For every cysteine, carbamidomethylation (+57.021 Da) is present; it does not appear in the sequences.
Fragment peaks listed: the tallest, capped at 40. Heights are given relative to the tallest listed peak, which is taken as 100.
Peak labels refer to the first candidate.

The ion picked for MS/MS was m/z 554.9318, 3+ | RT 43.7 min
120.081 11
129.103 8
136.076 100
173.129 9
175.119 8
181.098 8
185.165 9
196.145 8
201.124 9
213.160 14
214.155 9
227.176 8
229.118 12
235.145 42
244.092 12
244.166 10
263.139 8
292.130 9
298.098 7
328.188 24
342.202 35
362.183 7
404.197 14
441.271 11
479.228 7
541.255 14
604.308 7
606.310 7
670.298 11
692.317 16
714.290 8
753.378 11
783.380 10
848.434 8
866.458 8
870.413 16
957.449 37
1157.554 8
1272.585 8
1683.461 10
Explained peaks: y2 244.166 | y3 404.197 | y4 541.255 | y5 670.298 | y6 783.380 | y7 870.413 | y8 957.449 | y8++ 479.228 | y10 1157.554 | y11 1272.585 | b2 263.139 | y1-H2O 129.103 | y12-NH3++ 692.317 | a2 235.145 | int SI-CO 173.129 | int SI 201.124 | int QD 244.092 | int YQ 292.130 | int HC 298.098 | immonium Y 136.076
Sequence: VYQDSISSLEHCPK (high, 99%)
Mass error: +1.0 ppm
Explained intensity: 61%
Cleavages seen: 10 of 13
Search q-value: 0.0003
Species: Drosophila melanogaster
Measured neutral mass: 1661.774 Da
Residues the ladder does not order: V1-Y2, S5-I6, P13-K14

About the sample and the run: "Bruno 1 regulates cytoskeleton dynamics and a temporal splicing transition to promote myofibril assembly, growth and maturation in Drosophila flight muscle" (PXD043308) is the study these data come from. Sample: Drosophila melanogaster. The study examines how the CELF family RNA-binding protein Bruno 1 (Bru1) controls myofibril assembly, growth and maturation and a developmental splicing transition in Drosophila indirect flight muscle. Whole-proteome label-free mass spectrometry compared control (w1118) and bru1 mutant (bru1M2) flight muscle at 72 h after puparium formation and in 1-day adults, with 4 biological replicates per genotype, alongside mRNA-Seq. Recorded for this sample: material: flight muscle. Digestion enzyme: trypsin. MS2 spectra: HCD, acquired on Q Exactive HF.